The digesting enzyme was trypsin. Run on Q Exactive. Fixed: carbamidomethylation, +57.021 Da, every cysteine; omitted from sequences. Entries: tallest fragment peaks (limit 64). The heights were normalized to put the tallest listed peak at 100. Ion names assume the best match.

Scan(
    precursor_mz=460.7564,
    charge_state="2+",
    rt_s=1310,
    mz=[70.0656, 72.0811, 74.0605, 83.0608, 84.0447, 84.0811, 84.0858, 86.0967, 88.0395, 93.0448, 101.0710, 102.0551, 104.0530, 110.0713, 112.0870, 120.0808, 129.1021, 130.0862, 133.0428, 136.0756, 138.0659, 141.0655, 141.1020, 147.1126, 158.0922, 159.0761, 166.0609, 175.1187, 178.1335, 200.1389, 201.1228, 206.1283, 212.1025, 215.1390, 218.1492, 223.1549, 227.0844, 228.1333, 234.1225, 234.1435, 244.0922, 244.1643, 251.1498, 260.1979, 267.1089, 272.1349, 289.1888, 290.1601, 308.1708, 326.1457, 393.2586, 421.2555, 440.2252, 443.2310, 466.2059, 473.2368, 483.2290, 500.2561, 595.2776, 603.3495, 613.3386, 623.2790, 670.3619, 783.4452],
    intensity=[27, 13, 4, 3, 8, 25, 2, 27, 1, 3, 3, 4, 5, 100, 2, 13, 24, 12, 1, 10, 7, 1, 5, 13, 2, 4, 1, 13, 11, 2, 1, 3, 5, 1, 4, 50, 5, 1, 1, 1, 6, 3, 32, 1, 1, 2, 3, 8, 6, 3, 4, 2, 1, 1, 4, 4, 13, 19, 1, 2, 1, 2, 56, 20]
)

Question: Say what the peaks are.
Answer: 175.12 y1, 500.26 y4, 613.34 y5, 670.36 y6, 783.45 y7, 251.15 b2, 308.17 b3, 421.26 b4, 158.09 y1-NH3, 272.13 y2-NH3, 483.23 y4-NH3, 290.16 b3-H2O, 223.15 a2, 393.26 a4, 212.10 int PN, 326.15 int PNN, 70.07 immonium P, 86.10 immonium L/I, 110.07 immonium H, 112.09 immonium R-NH3

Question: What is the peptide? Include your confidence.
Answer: HLGIPNNR (99%)

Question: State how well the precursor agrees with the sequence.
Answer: The m/z should be 460.7567 in theory, so the error is -0.6 ppm.

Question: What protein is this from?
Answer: Uncharacterized protein (MEDL_54543, A0A8S3U979), residues 335 to 342 (shared; other genes: 2).